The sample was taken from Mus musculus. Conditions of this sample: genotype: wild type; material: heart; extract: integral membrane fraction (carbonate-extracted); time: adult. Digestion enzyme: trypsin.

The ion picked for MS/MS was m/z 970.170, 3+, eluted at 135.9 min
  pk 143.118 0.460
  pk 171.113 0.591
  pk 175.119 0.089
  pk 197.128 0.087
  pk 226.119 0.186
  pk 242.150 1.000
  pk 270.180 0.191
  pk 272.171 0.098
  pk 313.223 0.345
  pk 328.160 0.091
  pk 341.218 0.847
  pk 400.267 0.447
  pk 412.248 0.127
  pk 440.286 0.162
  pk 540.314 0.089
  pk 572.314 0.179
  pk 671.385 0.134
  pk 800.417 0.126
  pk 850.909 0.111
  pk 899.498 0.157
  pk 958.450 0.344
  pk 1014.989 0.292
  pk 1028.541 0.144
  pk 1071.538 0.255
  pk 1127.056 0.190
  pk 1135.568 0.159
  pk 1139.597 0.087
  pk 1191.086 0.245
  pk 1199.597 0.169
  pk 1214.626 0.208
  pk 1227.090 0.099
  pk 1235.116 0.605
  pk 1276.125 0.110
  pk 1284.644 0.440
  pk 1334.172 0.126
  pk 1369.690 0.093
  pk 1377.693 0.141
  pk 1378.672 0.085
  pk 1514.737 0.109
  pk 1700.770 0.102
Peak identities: 175.119 is y1, 272.171 is y2, 400.267 is y3, 572.314 is y5, 671.385 is y6, 800.417 is y7, 899.498 is y8, 1028.541 is y9, 1214.626 is y10, 1377.693 is y11, 1514.737 is y12, 1700.770 is y14, 850.909 is y14^2+, 958.450 is y16^2+, 1014.989 is y17^2+, 1071.538 is y18^2+, 1135.568 is y19^2+, 1199.597 is y20^2+, 1235.116 is y21^2+, 1284.644 is y22^2+, 1334.172 is y23^2+, 1369.690 is y24^2+, 171.113 is b2, 242.150 is b3, 341.218 is b4, 440.286 is b5, 1127.056 is y19-17^2+, 1191.086 is y20-17^2+, 1276.125 is y22-17^2+, 143.118 is a2, 313.223 is a4, 270.180 is internal VAV, 328.160 is internal AQQ
Candidates, best first:
  AVAVVAQQLLSQGEHYWEVEVGDKPR, near certain
Modified residues: none
Matched intensity: 92%
Protein match: Tripartite motif-containing protein 72 (Trim72, Q1XH17)
Protein positions: 331-356
Neutral mass: 2907.488 Da
Stretches of unproven order: A1-V2, S11-Q12, G13-E14, G22-D23